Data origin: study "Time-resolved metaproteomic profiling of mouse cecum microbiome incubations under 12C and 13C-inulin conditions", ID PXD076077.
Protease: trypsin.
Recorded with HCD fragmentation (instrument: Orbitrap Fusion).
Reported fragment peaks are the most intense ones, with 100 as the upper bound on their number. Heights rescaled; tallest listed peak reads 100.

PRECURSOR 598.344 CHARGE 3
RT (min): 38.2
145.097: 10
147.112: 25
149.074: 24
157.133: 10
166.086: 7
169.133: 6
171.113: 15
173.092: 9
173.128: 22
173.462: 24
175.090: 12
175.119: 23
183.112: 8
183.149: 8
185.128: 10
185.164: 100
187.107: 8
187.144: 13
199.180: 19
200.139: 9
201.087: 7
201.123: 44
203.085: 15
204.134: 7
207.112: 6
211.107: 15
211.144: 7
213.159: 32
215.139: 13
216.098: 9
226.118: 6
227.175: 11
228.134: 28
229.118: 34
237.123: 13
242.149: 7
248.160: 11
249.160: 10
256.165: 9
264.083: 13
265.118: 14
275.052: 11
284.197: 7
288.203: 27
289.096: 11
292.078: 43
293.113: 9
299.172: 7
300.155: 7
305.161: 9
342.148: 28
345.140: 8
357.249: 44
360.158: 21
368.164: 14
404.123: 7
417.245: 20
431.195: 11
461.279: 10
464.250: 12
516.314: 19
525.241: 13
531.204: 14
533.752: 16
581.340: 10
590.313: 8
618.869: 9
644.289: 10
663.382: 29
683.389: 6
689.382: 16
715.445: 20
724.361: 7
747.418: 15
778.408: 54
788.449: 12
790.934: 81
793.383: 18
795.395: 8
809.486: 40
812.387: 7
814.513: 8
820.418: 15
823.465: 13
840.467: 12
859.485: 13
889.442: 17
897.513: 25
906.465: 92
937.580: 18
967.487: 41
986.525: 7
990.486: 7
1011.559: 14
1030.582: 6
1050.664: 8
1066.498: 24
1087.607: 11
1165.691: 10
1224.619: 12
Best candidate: IVSGAEADIKPGNALPLK
Probability: 99%
Competing matches: none found
Modifications: none
Formula: C80H137N21O25
Backbone bonds with an ion: 11 of 17
Precursor neutral mass: 1792.010 Da
Residues the ladder does not order: G4-A5, P11-L15, P16-L17
Peak annotations:
147.112 y(1)
185.164 a(2)
213.159 b(2)
216.098 internal SGA
299.172 internal NAL
300.155 internal ADI
345.140 internal SGAE
357.249 y(3)
618.869 y(12)++
683.389 y(13)++
747.418 y(15)++
790.934 y(16)++
809.486 y(8)
840.467 y(17)++
937.580 y(9)
1050.664 y(10)
1165.691 y(11)
Probably mixed in: MC[+57.0215]QDFVELR, charge 2, m/z 599.27; its peaks: y(1) 175.119, y(2) 288.203, b(2) 292.078, y(3) 417.245, y(4) 516.314, y(5) 663.382, y(6) 778.408, y(7) 906.465, y(8) 1066.498